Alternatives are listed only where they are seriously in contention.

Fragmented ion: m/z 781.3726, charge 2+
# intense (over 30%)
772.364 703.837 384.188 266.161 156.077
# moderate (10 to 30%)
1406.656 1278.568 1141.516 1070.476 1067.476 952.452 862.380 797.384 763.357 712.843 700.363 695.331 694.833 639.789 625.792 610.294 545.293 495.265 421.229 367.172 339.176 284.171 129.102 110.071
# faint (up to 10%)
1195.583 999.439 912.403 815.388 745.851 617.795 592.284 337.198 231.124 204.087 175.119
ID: ATGHKDHDHAAHKH - 0.99
Precursor mass error: +0.8 ppm
Share of listed intensity explained: 79%
Order taken from the database: G3-H4
Fragment assignments: {"156.077": "y1", "284.171": "y2", "421.229": "y3", "700.363": "y6", "815.388": "y7", "952.452": "y8", "1067.476": "y9", "695.331": "y12++", "745.851": "y13++", "367.172": "b4", "495.265": "b5", "610.294": "b6", "862.380": "b8", "999.439": "b9", "1070.476": "b10", "1141.516": "b11", "1278.568": "b12", "639.789": "b12++", "1406.656": "b13", "703.837": "b13++", "266.161": "y2-H2O", "797.384": "y7-H2O", "592.284": "b6-H2O", "694.833": "b13-H2O++", "339.176": "a4", "772.364": "p-H2O++", "337.198": "internal AHK", "110.071": "H immonium"}

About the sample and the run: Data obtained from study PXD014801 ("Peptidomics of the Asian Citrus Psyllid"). Sample source (organism): Diaphorina citri. Prep note: protease digestion skipped. Spectra from Orbitrap Fusion Lumos.